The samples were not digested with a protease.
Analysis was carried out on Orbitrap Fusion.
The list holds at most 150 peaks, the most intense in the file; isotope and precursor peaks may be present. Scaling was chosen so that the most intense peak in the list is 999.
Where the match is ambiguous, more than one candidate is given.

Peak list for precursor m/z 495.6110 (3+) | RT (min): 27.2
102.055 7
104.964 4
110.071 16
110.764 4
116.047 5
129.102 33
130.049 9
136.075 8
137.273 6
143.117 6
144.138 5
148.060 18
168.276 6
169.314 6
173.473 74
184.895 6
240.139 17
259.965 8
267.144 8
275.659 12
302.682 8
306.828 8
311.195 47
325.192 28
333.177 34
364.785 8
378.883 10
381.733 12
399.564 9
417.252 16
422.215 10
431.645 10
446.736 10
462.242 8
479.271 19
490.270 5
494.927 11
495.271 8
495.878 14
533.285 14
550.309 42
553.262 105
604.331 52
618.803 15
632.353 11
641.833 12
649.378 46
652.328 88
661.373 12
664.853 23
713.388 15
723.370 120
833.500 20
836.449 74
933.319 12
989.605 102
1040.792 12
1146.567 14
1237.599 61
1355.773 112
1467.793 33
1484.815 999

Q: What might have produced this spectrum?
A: KVNHAVLAVGYGEK
Assignment confidence: 99%

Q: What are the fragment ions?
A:
Imm-E 102.055
Imm-H 110.071
y1-18 129.102
Imm-Y 136.075
b4(2+) 240.139
b5-17(2+) 267.144
b5(2+) 275.659
b6(2+) 325.192
y3 333.177
b7(2+) 381.733
b8(2+) 417.252
int VNHA 422.215
b4-17 462.242
b4 479.271
b5-17 533.285
b5 550.309
y5 553.262
b6-17 632.353
b6 649.378
y6 652.328
y7 723.370
b8 833.500
y8 836.449
precursor 1484.815

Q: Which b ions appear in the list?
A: b4, b5, b6, b7 and b8.